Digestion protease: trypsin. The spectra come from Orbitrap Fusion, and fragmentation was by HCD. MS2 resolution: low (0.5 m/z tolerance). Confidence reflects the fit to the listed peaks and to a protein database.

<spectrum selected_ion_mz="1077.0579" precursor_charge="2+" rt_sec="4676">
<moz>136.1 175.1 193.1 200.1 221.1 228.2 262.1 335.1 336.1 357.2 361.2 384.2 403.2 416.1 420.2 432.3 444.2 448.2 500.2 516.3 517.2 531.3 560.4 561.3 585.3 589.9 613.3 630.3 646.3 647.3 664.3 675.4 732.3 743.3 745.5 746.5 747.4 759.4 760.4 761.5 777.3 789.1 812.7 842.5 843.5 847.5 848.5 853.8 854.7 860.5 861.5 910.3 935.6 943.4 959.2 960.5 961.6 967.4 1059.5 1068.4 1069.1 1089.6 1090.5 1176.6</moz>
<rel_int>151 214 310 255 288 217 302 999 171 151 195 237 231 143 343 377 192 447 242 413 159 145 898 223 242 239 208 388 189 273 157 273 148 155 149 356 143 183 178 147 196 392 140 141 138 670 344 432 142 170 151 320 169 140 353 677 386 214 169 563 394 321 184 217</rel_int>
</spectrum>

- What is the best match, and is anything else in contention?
  GYNIESLTVSEITADKAVSR
Reliability: 99%

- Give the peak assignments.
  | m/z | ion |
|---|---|
| 335.1 | b3 |
| 560.4 | y5 |
| 960.5 | y9 |
| 847.5 | y8 |
| 448.2 | b4 |
| 853.8 | y16++ |
| 789.1 | y15++ |
| 961.6 | y9 isotope |
| 432.3 | y4 |
| 746.5 | y7 |
| 848.5 | y8 isotope |
| 420.2 | a4 |
| 1089.6 | y10 |
| 910.3 | y17++ |
| 193.1 | a2 |
| 262.1 | y2 |
| 221.1 | b2 |
| 675.4 | y6 |
| 647.3 | b6-NH3 |
| 561.3 | y5 isotope |
| 1176.6 | y11 |
| 175.1 | y1 |
| 777.3 | b7 |
| 361.2 | y3 |
| 646.3 | b6-H2O |
| 1090.5 | y10 isotope |
| 759.4 | b7-H2O |
| 860.5 | b8-H2O |
| 664.3 | b6 |
| 136.1 | immonium Y |
| 745.5 | y14++ |
| 747.4 | y7 isotope |

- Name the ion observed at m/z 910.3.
  m/z 910.3 is due to y17++, that is, the last 17 residues (IESLTVSEITADKAVSR), charge 2+.

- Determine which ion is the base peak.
  The identity of the m/z 335.1 peak is b3: the first 3 residues (GYN), charge 1+.

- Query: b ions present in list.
  b2, b3, b4, b6 and b7.